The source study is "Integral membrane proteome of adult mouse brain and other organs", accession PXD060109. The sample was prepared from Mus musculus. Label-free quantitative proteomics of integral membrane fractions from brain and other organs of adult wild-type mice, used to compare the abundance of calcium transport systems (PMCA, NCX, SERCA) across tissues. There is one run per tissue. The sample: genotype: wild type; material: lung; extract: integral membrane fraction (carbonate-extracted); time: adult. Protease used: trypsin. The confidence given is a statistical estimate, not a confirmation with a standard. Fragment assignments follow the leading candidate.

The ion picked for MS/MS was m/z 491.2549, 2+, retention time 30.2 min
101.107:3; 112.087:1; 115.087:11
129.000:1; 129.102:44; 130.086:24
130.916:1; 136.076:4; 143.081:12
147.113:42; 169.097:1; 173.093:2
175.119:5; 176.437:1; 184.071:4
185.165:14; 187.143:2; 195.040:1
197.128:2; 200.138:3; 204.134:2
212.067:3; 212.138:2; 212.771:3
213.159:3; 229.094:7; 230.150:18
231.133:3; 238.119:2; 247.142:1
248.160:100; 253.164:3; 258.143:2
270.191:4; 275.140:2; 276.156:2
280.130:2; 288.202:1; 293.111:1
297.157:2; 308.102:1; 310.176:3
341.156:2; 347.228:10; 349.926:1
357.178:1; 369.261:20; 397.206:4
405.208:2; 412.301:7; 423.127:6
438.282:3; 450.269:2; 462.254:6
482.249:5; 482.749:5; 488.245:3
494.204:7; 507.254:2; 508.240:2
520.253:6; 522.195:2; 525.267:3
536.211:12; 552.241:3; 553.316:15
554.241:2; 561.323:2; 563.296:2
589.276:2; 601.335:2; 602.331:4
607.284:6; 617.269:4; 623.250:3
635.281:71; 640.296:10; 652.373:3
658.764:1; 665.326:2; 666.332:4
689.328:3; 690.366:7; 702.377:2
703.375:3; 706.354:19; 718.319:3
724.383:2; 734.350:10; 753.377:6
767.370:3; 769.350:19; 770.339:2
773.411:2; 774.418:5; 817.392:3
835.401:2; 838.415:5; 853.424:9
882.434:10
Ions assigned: 147.113 [y1] | 248.160 [y2] | 347.228 [y3] | 462.254 [y4] | 769.350 [y6] | 882.434 [y7] | 213.159 [b2] | 369.261 [b3] | 520.253 [b4] | 635.281 [b5] | 734.350 [b6] | 835.401 [b7] | 129.102 [y1-H2O] | 130.086 [y1-NH3] | 230.150 [y2-H2O] | 231.133 [y2-NH3] | 617.269 [b5-H2O] | 817.392 [b7-H2O] | 185.165 [a2] | 607.284 [a5] | 706.354 [a6] | 482.249 [precursor-H2O 2+] | 270.191 [int. LR] | 308.102 [int. RC[+47.9847]] | 423.127 [int. RC[+47.9847]D] | 522.195 [int. RC[+47.9847]DV] | 536.211 [int. LRC[+47.9847]D] | 101.107 [imm(K)] | 112.087 [imm(R-NH3)] | 482.749 [precursor-H2O 2+ isotope]
Best hit: VLRC[+47.9847]DVTK
Match probability: 0.90
Mods: trioxidation on C4; Molecular formula: C39H72N12O15S; Backbone bonds with an ion: 7 of 7; Measured neutral mass: 980.495 Da